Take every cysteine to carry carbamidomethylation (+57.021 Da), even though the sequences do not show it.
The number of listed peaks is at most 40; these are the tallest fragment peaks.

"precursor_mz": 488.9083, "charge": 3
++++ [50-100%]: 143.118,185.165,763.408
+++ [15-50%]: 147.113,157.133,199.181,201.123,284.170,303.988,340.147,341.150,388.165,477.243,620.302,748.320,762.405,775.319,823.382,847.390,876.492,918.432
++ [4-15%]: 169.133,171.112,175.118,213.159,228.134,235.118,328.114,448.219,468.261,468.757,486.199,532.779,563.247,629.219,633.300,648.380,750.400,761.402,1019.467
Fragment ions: 147.113 [y1+], 284.170 [y2+], 633.300 [y5+], 748.320 [y6+], 847.390 [y7+], 918.432 [y8+], 1019.467 [y9+], 171.112 [b2+], 228.134 [b3+], 143.118 [a2+]
Ranked matches:
1. AVGAFTAVDSFDHK: 99%
Modified residues: none | Molecular formula: C66H97N17O21 | Monoisotopic mass: 1463.7045 Da | Error: -1.0 ppm | Matched intensity: 23% | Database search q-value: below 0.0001 | From protein: Parvalbumin alpha (PVALB, Q0VCG3) | Protein's organism: Bos taurus | Observed mass: 1463.703 Da

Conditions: The sample was obtained from Bos taurus. The peptides come from proteins digested with trypsin. Which instrument and fragmentation? Q Exactive and HCD.